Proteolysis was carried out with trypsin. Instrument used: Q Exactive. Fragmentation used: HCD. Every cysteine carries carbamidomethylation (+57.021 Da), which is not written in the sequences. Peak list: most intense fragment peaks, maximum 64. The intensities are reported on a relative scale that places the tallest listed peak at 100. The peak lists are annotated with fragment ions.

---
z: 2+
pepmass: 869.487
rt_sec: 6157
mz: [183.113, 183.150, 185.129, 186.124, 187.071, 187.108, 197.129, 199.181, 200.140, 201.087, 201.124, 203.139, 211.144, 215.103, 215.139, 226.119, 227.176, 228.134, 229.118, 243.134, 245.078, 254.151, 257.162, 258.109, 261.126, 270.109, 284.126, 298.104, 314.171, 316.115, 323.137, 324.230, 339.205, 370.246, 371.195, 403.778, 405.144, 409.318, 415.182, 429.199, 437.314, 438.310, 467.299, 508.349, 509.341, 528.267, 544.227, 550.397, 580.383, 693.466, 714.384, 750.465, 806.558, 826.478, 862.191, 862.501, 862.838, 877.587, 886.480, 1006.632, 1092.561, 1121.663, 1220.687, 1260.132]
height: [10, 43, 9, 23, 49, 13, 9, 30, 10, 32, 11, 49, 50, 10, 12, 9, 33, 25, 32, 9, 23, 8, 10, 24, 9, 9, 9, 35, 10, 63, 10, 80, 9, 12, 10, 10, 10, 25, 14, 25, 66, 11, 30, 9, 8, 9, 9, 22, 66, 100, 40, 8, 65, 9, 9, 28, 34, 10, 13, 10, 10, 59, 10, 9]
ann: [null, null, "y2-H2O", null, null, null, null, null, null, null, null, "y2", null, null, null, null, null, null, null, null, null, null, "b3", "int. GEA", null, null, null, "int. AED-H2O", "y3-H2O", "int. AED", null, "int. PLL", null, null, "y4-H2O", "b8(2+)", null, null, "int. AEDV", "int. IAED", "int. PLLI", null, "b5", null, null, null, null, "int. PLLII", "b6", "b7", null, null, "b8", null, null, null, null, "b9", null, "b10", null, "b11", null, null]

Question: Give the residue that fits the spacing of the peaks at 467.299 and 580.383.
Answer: Spacing 113.084 -> leucine or isoleucine (L/I), residue mass 113.084.

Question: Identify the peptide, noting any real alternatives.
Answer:
1) AGKPLLIIAEDVEGEAL: near certain